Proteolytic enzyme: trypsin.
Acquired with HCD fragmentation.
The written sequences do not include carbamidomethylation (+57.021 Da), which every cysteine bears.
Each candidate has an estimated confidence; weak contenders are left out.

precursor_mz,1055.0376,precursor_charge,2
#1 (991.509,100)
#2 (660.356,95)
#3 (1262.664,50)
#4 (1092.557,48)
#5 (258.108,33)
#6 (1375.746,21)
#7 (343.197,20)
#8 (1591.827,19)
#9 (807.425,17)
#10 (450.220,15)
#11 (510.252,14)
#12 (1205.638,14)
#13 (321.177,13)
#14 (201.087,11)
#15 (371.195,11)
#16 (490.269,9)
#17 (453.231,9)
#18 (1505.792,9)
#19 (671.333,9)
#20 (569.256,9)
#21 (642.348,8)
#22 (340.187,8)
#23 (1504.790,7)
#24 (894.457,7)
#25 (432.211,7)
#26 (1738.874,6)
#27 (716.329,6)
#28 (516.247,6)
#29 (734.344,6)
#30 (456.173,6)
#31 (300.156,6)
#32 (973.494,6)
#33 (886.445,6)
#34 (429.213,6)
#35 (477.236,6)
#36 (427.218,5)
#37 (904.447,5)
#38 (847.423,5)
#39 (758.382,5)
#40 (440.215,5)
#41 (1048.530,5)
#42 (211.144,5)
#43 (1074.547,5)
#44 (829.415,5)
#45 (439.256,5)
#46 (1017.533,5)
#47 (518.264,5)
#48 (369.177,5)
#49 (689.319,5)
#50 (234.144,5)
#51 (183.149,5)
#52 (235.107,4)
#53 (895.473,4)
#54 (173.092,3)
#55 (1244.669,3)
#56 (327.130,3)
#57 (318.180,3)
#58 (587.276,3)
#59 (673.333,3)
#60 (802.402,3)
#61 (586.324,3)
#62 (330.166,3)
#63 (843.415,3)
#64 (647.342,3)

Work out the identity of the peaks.
173.092 [a2], 183.149 [PL-CO internal], 201.087 [b2], 211.144 [PL internal], 234.144 [y2], 235.107 [FS internal], 258.108 [b3], 300.156 [EGL internal], 318.180 [GLF internal], 321.177 [y3], 330.166 [SEL internal], 340.187 [PLE internal], 343.197 [a4], 371.195 [b4], 427.218 [PLES internal], 429.213 [PSFP internal], 432.211 [y4-H2O], 450.220 [y4], 477.236 [LFSE internal], 490.269 [a5], 518.264 [b5], 587.276 [b6-H2O], 642.348 [y6-H2O], 660.356 [y6], 716.329 [b7-H2O], 807.425 [y7], 829.415 [b8-H2O], 847.423 [b8], 894.457 [y8], 904.447 [b9], 973.494 [y9-H2O], 991.509 [y9], 1017.533 [b10], 1074.547 [y10-H2O], 1092.557 [y10], 1205.638 [y11], 1262.664 [y12], 1375.746 [y13], 1504.790 [y14], 1505.792 [y14 M+1], 1591.827 [y15]

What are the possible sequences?
1. AEGLFSELGLTPSFPLESSK	99%

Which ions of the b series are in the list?
b2, b3, b4, b5, b8, b9 and b10.

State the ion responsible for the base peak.
m/z 991.509 is due to y9, that is, the last 9 residues (PSFPLESSK), charge 1+.